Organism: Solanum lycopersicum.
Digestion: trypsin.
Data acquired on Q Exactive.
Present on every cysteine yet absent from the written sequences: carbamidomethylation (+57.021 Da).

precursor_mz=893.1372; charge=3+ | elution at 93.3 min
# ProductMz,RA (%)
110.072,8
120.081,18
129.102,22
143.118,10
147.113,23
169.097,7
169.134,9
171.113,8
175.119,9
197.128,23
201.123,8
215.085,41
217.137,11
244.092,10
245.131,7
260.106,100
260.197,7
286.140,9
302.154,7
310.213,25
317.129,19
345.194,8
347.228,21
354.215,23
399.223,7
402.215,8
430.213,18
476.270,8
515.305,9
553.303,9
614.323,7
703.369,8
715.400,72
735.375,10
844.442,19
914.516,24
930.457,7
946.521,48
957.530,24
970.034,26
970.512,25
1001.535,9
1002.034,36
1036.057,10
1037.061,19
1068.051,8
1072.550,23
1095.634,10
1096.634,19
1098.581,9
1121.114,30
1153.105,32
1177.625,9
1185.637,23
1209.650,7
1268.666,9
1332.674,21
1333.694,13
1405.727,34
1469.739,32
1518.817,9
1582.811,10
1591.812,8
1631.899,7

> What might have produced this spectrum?
GAMLGLDQPVIIHM[Oxidation]LDIEPAAESLK
Assignment confidence: 99%

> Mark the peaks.
110.072: imm. H; 129.102: y1-H2O; 143.118: internal LG-CO; 147.113: y1; 169.097: internal PA; 169.134: internal PV-CO; 171.113: internal LG; 197.128: internal PV; 201.123: internal SL; 217.137: internal ML-CO; 244.092: internal DQ; 245.131: internal ML; 260.106: b3; 260.197: y2; 286.140: internal GLD; 302.154: internal MLG; 310.213: internal PVI; 347.228: y3; 399.223: internal LGLD; 402.215: a5; 430.213: b5; 476.270: y4; 703.369: y13-CH4SO(2+); 715.400: y7; 735.375: y13(2+); 844.442: y8; 914.516: y17-CH4SO(2+); 946.521: y17(2+); 957.530: y9; 1001.535: y18-H2O(2+); 1002.034: y18-NH3(2+); 1036.057: y19-CH4SO(2+); 1068.051: y19(2+); 1072.550: y10; 1121.114: y21-CH4SO(2+); 1153.105: y21(2+); 1185.637: y11; 1209.650: y22(2+); 1268.666: y12-CH4SO; 1332.674: y12; 1405.727: y13-CH4SO; 1469.739: y13; 1518.817: y14-CH4SO; 1582.811: y14; 1631.899: y15-CH4SO

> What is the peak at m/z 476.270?
At m/z 476.270 the ion is y4, which denotes the last 4 residues (ESLK), charge 1+.

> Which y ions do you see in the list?
y1, y2, y3, y4, y7, y8, y9, y10, y11, y12, y13, y14, y17, y19, y21 and y22.

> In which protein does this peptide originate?
Malate dehydrogenase (cMDH, Q645N0), residues 30 to 54.